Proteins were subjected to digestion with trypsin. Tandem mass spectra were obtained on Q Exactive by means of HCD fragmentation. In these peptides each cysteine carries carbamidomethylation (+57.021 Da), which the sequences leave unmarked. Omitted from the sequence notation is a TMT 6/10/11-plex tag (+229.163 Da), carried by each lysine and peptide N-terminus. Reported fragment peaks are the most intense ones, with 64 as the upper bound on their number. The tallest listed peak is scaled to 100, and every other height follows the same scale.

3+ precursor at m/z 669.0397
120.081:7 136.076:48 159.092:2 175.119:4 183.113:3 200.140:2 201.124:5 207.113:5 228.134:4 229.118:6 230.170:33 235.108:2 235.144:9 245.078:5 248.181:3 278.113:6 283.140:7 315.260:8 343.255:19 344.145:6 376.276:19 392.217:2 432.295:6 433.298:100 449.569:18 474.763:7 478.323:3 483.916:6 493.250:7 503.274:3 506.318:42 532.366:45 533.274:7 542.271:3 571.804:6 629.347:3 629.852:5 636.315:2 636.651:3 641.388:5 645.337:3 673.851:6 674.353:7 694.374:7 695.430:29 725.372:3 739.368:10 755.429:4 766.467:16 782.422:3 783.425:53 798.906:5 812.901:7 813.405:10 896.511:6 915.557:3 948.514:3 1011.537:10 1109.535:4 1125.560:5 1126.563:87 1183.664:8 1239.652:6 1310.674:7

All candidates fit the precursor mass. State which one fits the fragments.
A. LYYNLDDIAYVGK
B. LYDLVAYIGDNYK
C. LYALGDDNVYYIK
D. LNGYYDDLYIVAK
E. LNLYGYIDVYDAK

The answer is A.

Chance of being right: 0.99
Peak identities: 376.276 -> y1; 433.298 -> y2; 532.366 -> y3; 695.430 -> y4; 766.467 -> y5; 343.255 -> b1; 506.318 -> b2; 783.425 -> b4; 896.511 -> b5; 1011.537 -> b6; 1126.563 -> b7; 1239.652 -> b8; 1310.674 -> b9; 1109.535 -> b7-NH3; 315.260 -> a1; 478.323 -> a2; 641.388 -> a3; 755.429 -> a4; 200.140 -> internal NL-CO; 201.124 -> internal LD-CO; 207.113 -> internal AY-CO; 228.134 -> internal NL; 229.118 -> internal LD; 235.108 -> internal AY; 278.113 -> internal YN; 344.145 -> internal LDD; 136.076 -> imm. Y; 230.170 -> whole tag